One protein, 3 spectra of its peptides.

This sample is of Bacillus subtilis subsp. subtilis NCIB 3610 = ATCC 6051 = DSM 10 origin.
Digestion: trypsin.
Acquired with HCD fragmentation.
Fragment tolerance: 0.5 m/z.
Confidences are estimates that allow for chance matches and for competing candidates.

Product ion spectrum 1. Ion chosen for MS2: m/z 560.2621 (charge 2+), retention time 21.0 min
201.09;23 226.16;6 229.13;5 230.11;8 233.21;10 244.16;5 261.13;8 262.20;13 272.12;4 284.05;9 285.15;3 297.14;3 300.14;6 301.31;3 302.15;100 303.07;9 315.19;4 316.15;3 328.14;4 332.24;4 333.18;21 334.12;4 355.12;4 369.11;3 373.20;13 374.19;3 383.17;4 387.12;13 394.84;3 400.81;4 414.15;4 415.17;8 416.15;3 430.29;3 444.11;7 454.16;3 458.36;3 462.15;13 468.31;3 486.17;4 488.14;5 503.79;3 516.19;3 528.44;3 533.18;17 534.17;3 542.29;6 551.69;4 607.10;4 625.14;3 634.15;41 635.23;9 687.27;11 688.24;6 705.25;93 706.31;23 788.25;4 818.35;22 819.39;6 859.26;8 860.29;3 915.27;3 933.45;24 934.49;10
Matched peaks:
mz,ion
262.20,y2 +DK
333.18,y3 +A
462.15,y4 +E
533.18,y5 +A
634.15,y6 +T
705.25,y7 +A
818.35,y8 +I
933.45,y9 +D
302.15,b3 +DAD
415.17,b4 +I
486.17,b5 +A
244.16,y2-H2O
315.19,y3-H2O
516.19,y5-NH3
687.27,y7-H2O
284.05,b3-H2O
387.12,a4
416.15,b4 isotope
534.17,y5 isotope
635.23,y6 isotope
706.31,y7 isotope
819.39,y8 isotope
934.49,y9 isotope
Rank 1: DADIATAEADK - 99%

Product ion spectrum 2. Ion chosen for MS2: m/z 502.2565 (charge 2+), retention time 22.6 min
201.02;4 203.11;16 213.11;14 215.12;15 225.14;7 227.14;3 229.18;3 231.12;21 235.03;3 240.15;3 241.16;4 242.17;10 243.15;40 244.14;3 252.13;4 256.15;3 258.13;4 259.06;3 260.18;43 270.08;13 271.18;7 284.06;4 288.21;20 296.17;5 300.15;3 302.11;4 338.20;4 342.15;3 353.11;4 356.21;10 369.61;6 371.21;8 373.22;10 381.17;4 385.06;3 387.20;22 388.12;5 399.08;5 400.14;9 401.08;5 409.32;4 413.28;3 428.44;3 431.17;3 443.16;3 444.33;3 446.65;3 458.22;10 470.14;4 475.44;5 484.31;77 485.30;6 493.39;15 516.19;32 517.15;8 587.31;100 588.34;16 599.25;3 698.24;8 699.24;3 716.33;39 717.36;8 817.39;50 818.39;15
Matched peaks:
mz,ion
288.21,y2 +IR
387.20,y3 +V
516.19,y4 +E
587.31,y5 +A
716.33,y6 +E
817.39,y7 +T
270.08,b3-H2O
399.08,b4-H2O
470.14,b5-H2O
599.25,b6-H2O
698.24,b7-H2O
260.18,a3
400.14,y7-H2O++ or b4-NH3
493.39,p-H2O++
388.12,y3 isotope
517.15,y4 isotope
588.34,y5 isotope
699.24,b7-H2O isotope
717.36,y6 isotope
818.39,y7 isotope
Rank 1: GETEAEVIR - 99%

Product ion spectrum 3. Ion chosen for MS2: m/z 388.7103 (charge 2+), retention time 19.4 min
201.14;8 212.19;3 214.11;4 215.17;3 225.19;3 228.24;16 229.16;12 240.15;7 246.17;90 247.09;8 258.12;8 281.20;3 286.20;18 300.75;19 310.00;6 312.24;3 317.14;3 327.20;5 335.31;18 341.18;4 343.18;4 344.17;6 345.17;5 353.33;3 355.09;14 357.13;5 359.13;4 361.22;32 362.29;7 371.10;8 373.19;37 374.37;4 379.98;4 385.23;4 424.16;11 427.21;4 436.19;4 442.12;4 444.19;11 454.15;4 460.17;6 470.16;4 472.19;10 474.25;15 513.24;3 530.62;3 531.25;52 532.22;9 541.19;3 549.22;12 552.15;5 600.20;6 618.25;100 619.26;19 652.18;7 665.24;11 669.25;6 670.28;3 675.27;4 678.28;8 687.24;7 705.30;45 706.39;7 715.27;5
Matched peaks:
mz,ion
246.17,y2 +VK
361.22,y3 +D
474.25,y4 +I
531.25,y5 +G
618.25,y6 +S
705.30,y7 +S
343.18,y3-H2O
300.75,y6-H2O++
362.29,y3 isotope
532.22,y5 isotope
619.26,y6 isotope
706.39,y7 isotope
Rank 1: ASSGIDVK - 99%

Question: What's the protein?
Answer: Flotillin-like protein FloT (floT, O32076).

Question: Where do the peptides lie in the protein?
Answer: DADIATAEADK (210-220), GETEAEVIR (377-385), ASSGIDVK (469-476).

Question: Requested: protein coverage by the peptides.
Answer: 6% of the sequence (28 out of 509 residues).